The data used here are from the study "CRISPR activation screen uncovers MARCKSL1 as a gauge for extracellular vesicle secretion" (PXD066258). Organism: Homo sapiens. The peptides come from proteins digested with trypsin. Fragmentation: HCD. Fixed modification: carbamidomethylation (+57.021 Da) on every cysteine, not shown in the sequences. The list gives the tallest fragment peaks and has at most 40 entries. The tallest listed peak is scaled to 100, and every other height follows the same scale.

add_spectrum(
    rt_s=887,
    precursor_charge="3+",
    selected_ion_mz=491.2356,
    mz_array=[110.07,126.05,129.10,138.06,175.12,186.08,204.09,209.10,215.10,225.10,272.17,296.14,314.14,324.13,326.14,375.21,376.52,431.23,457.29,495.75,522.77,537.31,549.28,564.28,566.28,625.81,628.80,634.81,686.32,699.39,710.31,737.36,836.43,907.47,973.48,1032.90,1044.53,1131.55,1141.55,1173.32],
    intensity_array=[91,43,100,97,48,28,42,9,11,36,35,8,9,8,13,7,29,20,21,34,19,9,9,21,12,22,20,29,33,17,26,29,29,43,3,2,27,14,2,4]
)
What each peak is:
175.12  y(1)+ +R
549.28  y(5)+
737.36  y(7)+ +ST
836.43  y(8)+ +V
907.47  y(9)+ +A
1044.53  y(10)+ +H
522.77  y(10)++
1131.55  y(11)+ +S
566.28  y(11)++
225.10  b(2)+ +HS
138.06  HexNAc fragment oxonium
186.08  HexNAc-H2O oxonium
204.09  HexNAc oxonium
634.81  Y0++
209.10  internal-HA
296.14  internal-SHA
110.07  immonium H
Shortlist:
* HSHAVSTAAMTR + O-linked sugar of composition HexNAc1 (+203.079 Da) (site open) - 90%
Precursor neutral mass: 1470.685 Da